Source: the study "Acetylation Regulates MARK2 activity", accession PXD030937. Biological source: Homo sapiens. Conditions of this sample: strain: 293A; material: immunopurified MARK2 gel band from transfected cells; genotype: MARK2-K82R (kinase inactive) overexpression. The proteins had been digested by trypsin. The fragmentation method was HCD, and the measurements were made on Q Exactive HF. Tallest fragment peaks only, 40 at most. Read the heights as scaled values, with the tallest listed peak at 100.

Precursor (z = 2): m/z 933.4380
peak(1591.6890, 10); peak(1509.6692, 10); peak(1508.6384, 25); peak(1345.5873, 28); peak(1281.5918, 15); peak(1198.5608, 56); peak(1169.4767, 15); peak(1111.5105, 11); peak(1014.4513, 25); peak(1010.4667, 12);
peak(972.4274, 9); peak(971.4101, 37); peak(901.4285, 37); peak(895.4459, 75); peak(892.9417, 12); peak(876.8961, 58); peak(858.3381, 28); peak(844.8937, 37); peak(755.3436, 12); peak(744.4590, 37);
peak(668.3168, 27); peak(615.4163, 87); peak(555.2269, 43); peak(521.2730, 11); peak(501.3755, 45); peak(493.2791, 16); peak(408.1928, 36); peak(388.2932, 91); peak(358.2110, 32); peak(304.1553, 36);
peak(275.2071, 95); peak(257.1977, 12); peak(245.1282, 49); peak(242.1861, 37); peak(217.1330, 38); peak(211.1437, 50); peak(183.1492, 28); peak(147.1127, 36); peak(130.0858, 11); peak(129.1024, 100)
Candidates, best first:
- IPFYM(+15.99)STDC(+47.98)ENLLKK (confidence 90%)
Modified residues: oxidation on M5 and trioxidation on C9
Precursor mass error: +1.5 ppm
Cleavages seen: 14 of 14
Ion assignments:
y1-18: 129.1024
y2: 275.2071
y3: 388.2932
y5: 615.4163
y7: 895.4459
y14(2+): 876.8961
y10: 1198.5608
b2: 211.1437
int PF: 245.1282
y4: 501.3755
int PFYM(+15.99): 555.2269
int PF-28: 217.1330
b8: 971.4101
int LK: 242.1861
y6: 744.4590
y14-64(2+): 844.8937
int PFY: 408.1928
y1: 147.1127
b3: 358.2110
y11: 1345.5873
a2: 183.1492
b5: 668.3168
y12: 1508.6384
a4: 493.2791
y11-64: 1281.5918
b6: 755.3436
y2-18: 257.1977
y8: 1010.4667
y1-17: 130.0858
y9: 1111.5105
b4: 521.2730
b13: 1591.6890